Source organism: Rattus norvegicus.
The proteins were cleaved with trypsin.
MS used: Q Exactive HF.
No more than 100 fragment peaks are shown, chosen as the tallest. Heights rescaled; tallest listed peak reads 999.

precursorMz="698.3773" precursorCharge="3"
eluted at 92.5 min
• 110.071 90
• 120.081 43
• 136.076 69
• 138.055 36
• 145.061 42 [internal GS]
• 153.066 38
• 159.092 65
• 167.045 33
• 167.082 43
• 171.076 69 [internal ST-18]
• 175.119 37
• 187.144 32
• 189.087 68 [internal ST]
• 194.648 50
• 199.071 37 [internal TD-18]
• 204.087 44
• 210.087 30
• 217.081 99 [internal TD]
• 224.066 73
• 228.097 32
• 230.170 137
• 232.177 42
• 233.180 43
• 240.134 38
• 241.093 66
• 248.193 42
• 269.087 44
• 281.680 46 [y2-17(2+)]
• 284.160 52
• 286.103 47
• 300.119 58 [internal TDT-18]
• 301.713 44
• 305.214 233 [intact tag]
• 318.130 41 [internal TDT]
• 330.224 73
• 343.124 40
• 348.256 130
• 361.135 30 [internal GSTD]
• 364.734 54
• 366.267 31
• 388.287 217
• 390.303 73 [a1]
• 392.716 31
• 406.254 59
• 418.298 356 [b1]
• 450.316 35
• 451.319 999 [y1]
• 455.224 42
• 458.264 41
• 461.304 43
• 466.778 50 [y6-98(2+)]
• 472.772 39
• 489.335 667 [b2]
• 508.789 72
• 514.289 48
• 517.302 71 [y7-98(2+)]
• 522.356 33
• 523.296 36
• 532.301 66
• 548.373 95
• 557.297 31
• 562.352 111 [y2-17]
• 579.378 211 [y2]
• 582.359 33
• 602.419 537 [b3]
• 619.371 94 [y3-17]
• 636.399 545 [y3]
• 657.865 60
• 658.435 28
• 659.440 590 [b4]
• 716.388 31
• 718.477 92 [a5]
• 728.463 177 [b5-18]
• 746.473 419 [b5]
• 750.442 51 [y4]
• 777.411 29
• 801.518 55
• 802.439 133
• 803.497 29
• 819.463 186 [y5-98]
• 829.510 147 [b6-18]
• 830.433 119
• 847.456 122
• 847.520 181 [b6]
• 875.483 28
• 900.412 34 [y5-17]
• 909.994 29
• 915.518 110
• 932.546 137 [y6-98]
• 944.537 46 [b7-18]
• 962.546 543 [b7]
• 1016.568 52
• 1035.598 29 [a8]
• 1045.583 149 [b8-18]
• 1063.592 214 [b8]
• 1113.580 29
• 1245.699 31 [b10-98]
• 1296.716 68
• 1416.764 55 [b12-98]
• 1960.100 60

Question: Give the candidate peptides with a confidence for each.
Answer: (tmtpro)-LALGSTDTLS(ph)NGQK(tmtpro)
Assignment confidence: secure

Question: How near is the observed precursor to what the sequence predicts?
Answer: Using the theoretical m/z of 698.3760, one obtains an error of +1.8 ppm.

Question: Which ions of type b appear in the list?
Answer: b1, b2, b3, b4, b5, b6, b7 and b8.

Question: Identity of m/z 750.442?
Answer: You are looking at y4 at m/z 750.442, which corresponds to the last 4 residues (NGQK), charge 1+.